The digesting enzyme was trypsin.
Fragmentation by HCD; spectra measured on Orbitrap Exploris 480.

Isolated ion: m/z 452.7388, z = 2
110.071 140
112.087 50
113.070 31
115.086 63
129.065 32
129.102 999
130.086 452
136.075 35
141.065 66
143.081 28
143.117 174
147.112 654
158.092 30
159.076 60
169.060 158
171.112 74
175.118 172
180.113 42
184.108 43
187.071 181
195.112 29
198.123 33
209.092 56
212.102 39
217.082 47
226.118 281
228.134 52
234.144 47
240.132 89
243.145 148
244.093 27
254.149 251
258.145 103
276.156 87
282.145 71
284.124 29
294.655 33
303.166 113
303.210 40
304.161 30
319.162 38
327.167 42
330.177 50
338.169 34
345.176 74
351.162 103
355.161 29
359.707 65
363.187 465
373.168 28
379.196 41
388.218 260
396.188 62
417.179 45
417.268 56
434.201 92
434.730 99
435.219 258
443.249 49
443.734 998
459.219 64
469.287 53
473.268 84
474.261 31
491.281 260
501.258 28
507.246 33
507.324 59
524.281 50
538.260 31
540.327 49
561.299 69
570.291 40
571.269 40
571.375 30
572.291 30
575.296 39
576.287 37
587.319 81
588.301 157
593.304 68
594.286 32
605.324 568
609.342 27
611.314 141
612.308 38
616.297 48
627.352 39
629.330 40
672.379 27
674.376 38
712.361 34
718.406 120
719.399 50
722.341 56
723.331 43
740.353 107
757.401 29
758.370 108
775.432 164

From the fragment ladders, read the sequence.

The neutral mass of the precursor (m/z 452.7388, 2+) is 903.463 Da.

y ions in order from the C-terminus, measured from water plus a proton (19.018):
y1 147.112: +128.094 = K
y2 276.156: +129.044 = E
y3 363.187: +87.031 = S
y4 491.281: +128.094 = K
y5 605.324: +114.043 = N
y6 718.406: +113.082 = L/I
y7 775.432: +57.026 = G
Difference between MH+ and the last y ion: 129.04 = E

From a start of one proton (1.007), the b ions read from the N-terminal end:
b(n) 187.071: +186.064 = a gap that fits W, or A + D, or E + G (order open)
b(n) 629.330: +442.259 = a gap, left open
b(n) 758.370: +129.040 = E
From the final b ion to the whole peptide (MH+ minus water): 128.09 = K

For the matched peptide, EGINKSEK, the calculated mass is 903.466 Da. Note that the steps do not separate L from I.

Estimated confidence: firm, 99%
Peak annotations: y1 (147.112), y2 (276.156), y3 (363.187), y4 (491.281), y5 (605.324), y5++ (303.166), y6 (718.406), y6++ (359.707), y7 (775.432), y7++ (388.218), b2 (187.071), b6 (629.330), b7 (758.370), y1-H2O (129.102), y1-NH3 (130.086), y2-H2O (258.145), y3-H2O (345.176), y4-H2O (473.268), y5-H2O (587.319), y5-NH3 (588.301), y5-NH3++ (294.655), b2-H2O (169.060), b3-H2O (282.145), b4-H2O (396.188), b5-H2O (524.281), b6-H2O (611.314), b7-H2O (740.353), a2 (159.076), p-H2O++ (443.734), GI-CO internal (143.117), GI internal (171.112), SE internal (217.082), IN internal (228.134), NK internal (243.145), NKS internal (330.177), NKSE internal (459.219)